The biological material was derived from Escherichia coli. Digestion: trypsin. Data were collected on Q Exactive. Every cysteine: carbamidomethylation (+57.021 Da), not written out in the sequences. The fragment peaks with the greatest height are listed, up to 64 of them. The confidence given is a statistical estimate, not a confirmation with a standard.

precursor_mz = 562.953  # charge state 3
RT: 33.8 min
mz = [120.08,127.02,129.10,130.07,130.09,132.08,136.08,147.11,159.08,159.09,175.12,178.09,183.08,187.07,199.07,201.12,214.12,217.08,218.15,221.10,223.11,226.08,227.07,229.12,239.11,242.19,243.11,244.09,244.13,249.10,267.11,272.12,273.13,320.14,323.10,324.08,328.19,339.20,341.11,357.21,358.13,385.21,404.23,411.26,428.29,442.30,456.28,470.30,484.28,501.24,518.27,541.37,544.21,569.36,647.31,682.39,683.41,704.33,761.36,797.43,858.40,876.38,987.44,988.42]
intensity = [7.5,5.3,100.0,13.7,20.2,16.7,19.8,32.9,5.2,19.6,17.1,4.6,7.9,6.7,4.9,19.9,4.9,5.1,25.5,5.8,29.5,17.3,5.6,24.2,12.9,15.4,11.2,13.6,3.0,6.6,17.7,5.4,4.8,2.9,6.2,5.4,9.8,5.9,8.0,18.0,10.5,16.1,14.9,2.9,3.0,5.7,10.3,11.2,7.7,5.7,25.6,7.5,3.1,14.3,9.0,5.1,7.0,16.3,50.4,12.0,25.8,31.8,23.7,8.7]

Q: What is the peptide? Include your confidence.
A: LKDLVNQDGGENWAK
Probability correct: 99%

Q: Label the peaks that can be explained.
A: y1-H2O+ at 129.10 | y1-NH3+ at 130.09 | y1+ at 147.11 | internal-GE-CO at 159.08 | W immonium at 159.09 | internal-GE at 187.07 | y2-NH3+ at 201.12 | internal-VN at 214.12 | y2+ at 218.15 | internal-DL at 229.12 | b2+ at 242.19 | internal-NQ at 243.11 | internal-QD at 244.09 | internal-KD at 244.13 | internal-DLV at 328.19 | b3-H2O+ at 339.20 | b3+ at 357.21 | internal-NQD at 358.13 | y3+ at 404.23 | a4+ at 442.30 | internal-KDLV at 456.28 | b4+ at 470.30 | y4-NH3+ at 501.24 | y4+ at 518.27 | a5+ at 541.37 | b5+ at 569.36 | y5+ at 647.31 | b6+ at 683.41 | y6+ at 704.33 | y7+ at 761.36 | y8+ at 876.38

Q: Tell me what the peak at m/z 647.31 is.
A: That peak, m/z 647.31, is y5+: the last 5 residues (ENWAK), charge 1+.